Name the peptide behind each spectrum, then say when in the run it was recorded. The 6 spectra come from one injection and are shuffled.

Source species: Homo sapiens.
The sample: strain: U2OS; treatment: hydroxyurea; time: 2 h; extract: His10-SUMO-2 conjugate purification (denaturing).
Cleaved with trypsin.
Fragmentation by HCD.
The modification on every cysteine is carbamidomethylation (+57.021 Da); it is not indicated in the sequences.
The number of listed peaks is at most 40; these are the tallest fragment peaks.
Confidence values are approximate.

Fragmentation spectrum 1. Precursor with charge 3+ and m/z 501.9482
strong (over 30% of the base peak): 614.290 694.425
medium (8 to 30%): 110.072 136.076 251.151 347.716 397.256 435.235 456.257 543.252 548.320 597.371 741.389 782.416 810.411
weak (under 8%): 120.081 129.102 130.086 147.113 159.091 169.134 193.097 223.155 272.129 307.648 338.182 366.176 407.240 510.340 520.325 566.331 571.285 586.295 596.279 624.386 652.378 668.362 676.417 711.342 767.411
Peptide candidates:
1. [Carbamyl]-DVREAPVPSLHLK: 0.99
What each peak is: 110.072 [H immonium], 129.102 [y1-H2O], 130.086 [y1-NH3], 147.113 [y1], 223.155 [int. LH-CO], 251.151 [int. LH], 272.129 [b4++], 307.648 [b5++], 338.182 [int. SLH], 347.716 [y6++], 397.256 [y3], 435.235 [int. PSLH], 456.257 [int. VREA], 510.340 [y4], 543.252 [b4], 548.320 [int. PSLHL], 586.295 [a5], 596.279 [b5-H2O], 597.371 [y5], 614.290 [b5], 676.417 [y6-H2O], 694.425 [y6], 711.342 [b6], 782.416 [a7], 810.411 [b7]
RT (min): 51.3

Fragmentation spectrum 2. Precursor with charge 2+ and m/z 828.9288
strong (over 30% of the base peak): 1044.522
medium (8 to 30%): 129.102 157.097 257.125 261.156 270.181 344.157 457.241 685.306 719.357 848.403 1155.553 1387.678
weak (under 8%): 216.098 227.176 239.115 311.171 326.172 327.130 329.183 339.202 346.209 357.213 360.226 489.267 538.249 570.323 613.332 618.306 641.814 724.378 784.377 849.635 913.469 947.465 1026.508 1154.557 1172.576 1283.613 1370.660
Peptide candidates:
1. [Carbamyl]-ILSQQPVETEEVNK: 0.99
What each peak is: 129.102 [a1], 157.097 [b1], 216.098 [int. SQ], 257.125 [int. QQ], 261.156 [y2], 270.181 [b2], 311.171 [int. LSQ-H2O], 326.172 [int. PVE], 329.183 [int. LSQ], 339.202 [b3-H2O], 344.157 [int. SQQ], 357.213 [b3], 360.226 [y3], 457.241 [int. LSQQ], 489.267 [y4], 613.332 [b5], 618.306 [y5], 641.814 [y11-H2O++], 685.306 [int. PVETEE], 719.357 [y6], 848.403 [y7], 947.465 [y8], 1026.508 [y9-H2O], 1044.522 [y9], 1155.553 [y10-NH3], 1172.576 [y10], 1283.613 [y11-NH3], 1387.678 [y12]
RT (min): 61.0

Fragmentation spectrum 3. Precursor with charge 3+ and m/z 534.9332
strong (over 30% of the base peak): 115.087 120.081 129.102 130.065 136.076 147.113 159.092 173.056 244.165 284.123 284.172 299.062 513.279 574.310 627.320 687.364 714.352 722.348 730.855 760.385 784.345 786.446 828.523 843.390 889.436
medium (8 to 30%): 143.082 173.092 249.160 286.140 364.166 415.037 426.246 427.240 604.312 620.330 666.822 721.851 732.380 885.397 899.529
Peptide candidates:
1. [Carbamyl]-VQRFWESNSAAHK: 0.99
What each peak is: 115.087 [a1], 120.081 [F immonium], 129.102 [y1-H2O], 143.082 [b1], 147.113 [y1], 159.092 [W immonium], 284.172 [y2], 426.246 [y4], 427.240 [b3], 513.279 [y5], 574.310 [b4], 627.320 [y6], 666.822 [y11++], 714.352 [y7], 721.851 [y12-H2O++], 722.348 [y12-NH3++], 730.855 [y12++], 760.385 [b5], 843.390 [y8], 889.436 [b6]
RT (min): 52.4

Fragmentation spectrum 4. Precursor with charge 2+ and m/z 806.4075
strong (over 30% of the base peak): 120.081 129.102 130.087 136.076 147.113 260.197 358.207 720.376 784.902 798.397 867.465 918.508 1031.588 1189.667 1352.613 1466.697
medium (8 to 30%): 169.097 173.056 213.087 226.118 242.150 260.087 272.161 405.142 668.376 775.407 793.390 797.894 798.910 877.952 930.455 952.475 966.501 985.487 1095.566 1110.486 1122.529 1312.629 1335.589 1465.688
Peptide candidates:
1. [Carbamyl]-ESYSALMRELELK: 0.99
What each peak is: 129.102 [y1-H2O], 130.087 [y1-NH3], 136.076 [Y immonium], 147.113 [y1], 173.056 [b1], 260.087 [b2], 260.197 [y2], 272.161 [int. SAL], 405.142 [b3-H2O], 720.376 [y12++], 797.894 [precursor-NH3++], 918.508 [y7], 1031.588 [y8], 1110.486 [b9], 1189.667 [y10], 1335.589 [b11-NH3], 1352.613 [b11], 1465.688 [b12], 1466.697 [b12 13C]
RT (min): 80.7

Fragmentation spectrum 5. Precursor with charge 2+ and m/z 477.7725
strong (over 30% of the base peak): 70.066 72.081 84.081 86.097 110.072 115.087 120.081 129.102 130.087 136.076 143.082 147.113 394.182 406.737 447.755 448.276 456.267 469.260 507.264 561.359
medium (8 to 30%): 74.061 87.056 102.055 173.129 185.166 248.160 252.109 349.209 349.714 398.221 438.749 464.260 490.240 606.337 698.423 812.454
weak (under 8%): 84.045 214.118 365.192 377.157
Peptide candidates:
1. [Carbamyl]-VNHIVTTK: 0.99
What each peak is: 72.081 [V immonium], 74.061 [T immonium], 84.081 [K-NH3 immonium], 86.097 [L/I immonium], 87.056 [N immonium], 110.072 [H immonium], 115.087 [a1], 129.102 [y1-H2O], 130.087 [y1-NH3], 143.082 [b1], 147.113 [y1], 248.160 [y2], 252.109 [int. NH], 349.209 [y3], 349.714 [y6++], 365.192 [int. NHI], 377.157 [b3-NH3], 394.182 [b3], 398.221 [y7-NH3++], 406.737 [y7++], 448.276 [y4], 464.260 [int. NHIV], 469.260 [precursor-NH3++], 490.240 [b4-NH3], 507.264 [b4], 561.359 [y5], 606.337 [b5], 698.423 [y6], 812.454 [y7]
RT (min): 35.8

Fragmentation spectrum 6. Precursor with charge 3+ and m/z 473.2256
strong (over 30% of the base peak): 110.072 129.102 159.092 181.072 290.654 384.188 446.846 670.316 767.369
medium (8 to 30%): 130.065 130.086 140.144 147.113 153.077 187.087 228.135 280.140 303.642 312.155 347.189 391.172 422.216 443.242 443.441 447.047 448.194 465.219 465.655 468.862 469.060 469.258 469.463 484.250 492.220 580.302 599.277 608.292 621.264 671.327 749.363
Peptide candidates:
1. [Carbamyl]-HVQGWPADHAEK: 0.99
What each peak is: 110.072 [H immonium], 129.102 [y1-H2O], 130.086 [y1-NH3], 147.113 [y1], 153.077 [a1], 159.092 [W immonium], 181.072 [b1], 228.135 [int. VQ], 280.140 [b2], 347.189 [y3], 384.188 [y7++], 391.172 [b3-NH3], 448.194 [b4-NH3], 465.219 [b4], 484.250 [y4], 492.220 [int. PADHA], 599.277 [y5], 621.264 [int. PADHAE], 670.316 [y6], 749.363 [y7-H2O], 767.369 [y7]
RT (min): 31.4